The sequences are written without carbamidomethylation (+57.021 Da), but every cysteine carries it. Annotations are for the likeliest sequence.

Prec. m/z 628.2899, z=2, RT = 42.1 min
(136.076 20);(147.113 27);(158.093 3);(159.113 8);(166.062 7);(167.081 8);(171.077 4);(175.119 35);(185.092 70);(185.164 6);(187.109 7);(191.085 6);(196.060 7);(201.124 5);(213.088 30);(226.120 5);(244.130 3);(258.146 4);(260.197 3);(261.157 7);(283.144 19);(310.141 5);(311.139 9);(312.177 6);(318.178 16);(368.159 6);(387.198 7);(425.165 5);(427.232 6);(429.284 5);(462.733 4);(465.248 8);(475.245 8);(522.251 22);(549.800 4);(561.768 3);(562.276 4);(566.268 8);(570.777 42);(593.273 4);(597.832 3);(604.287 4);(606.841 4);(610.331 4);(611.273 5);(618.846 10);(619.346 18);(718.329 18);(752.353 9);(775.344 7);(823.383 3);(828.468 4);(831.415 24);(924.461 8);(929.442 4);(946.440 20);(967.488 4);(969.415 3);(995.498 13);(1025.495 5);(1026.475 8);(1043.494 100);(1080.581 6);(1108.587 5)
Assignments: 175.119 -> y1; 312.177 -> y2; 475.245 -> y3; 604.287 -> y4; 718.329 -> y5; 831.415 -> y6; 946.440 -> y7; 1043.494 -> y8; 522.251 -> y8^2; 570.777 -> y9^2; 213.088 -> b2; 310.141 -> b3; 425.165 -> b4; 158.093 -> y1-NH3; 1026.475 -> y8-NH3; 561.768 -> y9-H2O^2; 185.092 -> a2; 136.076 -> imm Y
Plausible peptides:
1. DPPDINEYHR | secure, 99%
Calculated monoisotopic mass: 1254.5629 Da; Bonds covered: 9 of 9; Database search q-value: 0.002; Protein: Adenosine deaminase (ADGF, A7BEX8); Neutral mass: 1254.565 Da; Specificity: one end was not made by the enzyme

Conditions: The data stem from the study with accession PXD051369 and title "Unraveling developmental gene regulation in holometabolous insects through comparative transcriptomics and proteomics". Taxon: Bombyx mori. Recorded for this sample: material: whole animal; time: pupa, day 3 post-pupation; stage: pupa. Proteins were subjected to digestion with trypsin. For these measurements the instrument was Orbitrap Exploris 480 and fragmentation was done by HCD.